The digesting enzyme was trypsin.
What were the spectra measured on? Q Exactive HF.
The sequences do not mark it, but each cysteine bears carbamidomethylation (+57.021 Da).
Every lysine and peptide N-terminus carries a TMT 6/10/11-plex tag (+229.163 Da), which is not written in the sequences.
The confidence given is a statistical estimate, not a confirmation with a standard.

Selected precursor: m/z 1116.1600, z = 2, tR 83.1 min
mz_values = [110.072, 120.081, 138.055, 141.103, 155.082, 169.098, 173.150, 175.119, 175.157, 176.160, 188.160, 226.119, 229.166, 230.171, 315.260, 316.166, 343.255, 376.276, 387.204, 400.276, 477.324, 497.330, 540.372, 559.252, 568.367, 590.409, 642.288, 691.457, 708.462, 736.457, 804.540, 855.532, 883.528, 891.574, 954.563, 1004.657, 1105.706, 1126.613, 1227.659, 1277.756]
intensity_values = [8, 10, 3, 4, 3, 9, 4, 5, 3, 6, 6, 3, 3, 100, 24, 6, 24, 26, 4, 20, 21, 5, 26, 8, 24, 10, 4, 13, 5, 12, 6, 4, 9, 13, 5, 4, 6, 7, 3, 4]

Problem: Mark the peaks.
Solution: 120.081 (immonium F), 141.103 (internal PA-CO), 155.082 (internal GP), 169.098 (internal PA), 226.119 (internal GPA), 230.171 (cleaved tag), 315.260 (a1), 316.166 (internal PAF), 343.255 (b1), 376.276 (y1), 387.204 (internal APAF), 400.276 (b2), 477.324 (y2), 497.330 (b3), 540.372 (a4), 559.252 (internal PAFAGD), 568.367 (b4), 590.409 (y3), 691.457 (y4), 708.462 (a6), 736.457 (b6), 804.540 (y5), 855.532 (a7), 883.528 (b7), 891.574 (y6), 954.563 (b8), 1004.657 (y7), 1105.706 (y8), 1126.613 (b10), 1227.659 (b11), 1277.756 (y10)

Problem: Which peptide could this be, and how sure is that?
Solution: IGPAPAFAGDTISLTITK
ID confidence: 0.99

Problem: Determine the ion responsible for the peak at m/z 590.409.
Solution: The ion at m/z 590.409 is y3, corresponding to the last 3 residues (ITK), charge 1+.

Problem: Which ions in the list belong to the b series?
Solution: b1, b2, b3, b4, b6, b7, b8, b10 and b11.

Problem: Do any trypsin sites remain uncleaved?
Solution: No missed sites.

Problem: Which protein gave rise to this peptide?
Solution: Fibulin-2 (Fbln2, P37889), residues 1143 to 1160.